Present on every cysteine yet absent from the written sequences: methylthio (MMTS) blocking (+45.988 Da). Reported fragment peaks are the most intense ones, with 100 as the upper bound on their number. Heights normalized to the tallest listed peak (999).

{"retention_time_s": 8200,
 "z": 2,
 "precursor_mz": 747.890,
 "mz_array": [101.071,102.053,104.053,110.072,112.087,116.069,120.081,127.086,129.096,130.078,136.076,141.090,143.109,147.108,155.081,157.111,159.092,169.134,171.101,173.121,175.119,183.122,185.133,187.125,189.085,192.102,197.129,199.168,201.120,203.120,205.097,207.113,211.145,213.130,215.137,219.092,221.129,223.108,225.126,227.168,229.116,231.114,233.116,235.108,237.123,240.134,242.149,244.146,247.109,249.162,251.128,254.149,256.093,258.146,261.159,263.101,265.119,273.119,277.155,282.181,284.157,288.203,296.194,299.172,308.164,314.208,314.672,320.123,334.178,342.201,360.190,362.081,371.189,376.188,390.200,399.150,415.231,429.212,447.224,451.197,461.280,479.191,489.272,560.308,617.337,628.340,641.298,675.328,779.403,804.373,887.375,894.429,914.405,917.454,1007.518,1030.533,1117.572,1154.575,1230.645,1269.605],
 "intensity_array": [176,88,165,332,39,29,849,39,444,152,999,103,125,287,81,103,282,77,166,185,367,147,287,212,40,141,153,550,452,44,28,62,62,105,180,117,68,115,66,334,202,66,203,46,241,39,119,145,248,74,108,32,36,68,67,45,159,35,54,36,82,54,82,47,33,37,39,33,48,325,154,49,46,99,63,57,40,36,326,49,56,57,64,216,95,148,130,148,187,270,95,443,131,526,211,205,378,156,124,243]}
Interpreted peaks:
  136.08 imm. Y
  917.45 y9
  1117.57 y11
  447.22 y5
  804.37 y8
  247.11 b2-H2O
  237.12 a2
  560.31 y6
  1030.53 y10
  265.12 b2
  360.19 b3-H2O
  675.33 y7
  1230.65 y12
  296.19 internal LSI-H2O
  258.15 y2-H2O
  390.20 y4
  314.21 internal LSI
  429.21 y5-H2O
Sequence: YTLSILEDIGGGEK
Certainty: very strong, 99%
Molecular formula: C66H107N15O24
Share of listed intensity explained: 27%
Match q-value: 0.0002
Protein match: Lymphocyte cytosolic protein 1 (LCP1, A0A8V0XLM7)
Residues: 538-551

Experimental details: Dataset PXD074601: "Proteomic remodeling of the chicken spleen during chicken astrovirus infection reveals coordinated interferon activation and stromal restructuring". Species: Gallus gallus. Sample details: strain: specific-pathogen-free White Leghorn; material: spleen; time: 4 days post-infection. Proteolysis: trypsin. Analysis was carried out on Q Exactive.